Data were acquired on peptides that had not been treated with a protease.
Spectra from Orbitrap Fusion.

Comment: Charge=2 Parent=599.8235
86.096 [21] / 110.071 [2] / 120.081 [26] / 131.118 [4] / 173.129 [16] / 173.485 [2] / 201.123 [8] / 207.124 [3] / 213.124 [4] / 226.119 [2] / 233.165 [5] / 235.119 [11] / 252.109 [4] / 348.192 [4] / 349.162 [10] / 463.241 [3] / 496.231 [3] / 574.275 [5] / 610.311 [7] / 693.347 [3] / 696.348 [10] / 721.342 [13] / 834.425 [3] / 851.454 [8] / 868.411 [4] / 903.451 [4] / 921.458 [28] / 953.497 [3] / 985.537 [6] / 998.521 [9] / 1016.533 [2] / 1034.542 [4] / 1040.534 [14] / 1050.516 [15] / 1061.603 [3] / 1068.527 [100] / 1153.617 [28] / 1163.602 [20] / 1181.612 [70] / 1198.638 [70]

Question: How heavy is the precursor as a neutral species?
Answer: Using (m/z − 1.00728) × 2, the mass is 1197.632 Da.

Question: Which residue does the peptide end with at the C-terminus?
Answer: L/I (leucine or isoleucine).

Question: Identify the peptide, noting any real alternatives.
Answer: SLFPHNPQFI-(-0.98)
Chance of being right: 0.99

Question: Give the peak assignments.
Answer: b9 = 1068.527, p = 1198.638, b8 = 921.458, imm. F = 120.081, imm. L/I = 86.096, a2 = 173.129, b9-H2O = 1050.516, a9 = 1040.534, int PHNPQF = 721.342, int PH = 235.119, b6 = 696.348, int PHN = 349.162, y8 = 998.521, b2 = 201.123, y7 = 851.454, int PHNPQ = 574.275, int HN = 252.109, b3 = 348.192, y1 = 131.118, b8-H2O = 903.451, int FPHN = 496.231, y7-NH3 = 834.425, int PH-CO = 207.124, int PQ = 226.119, imm. H = 110.071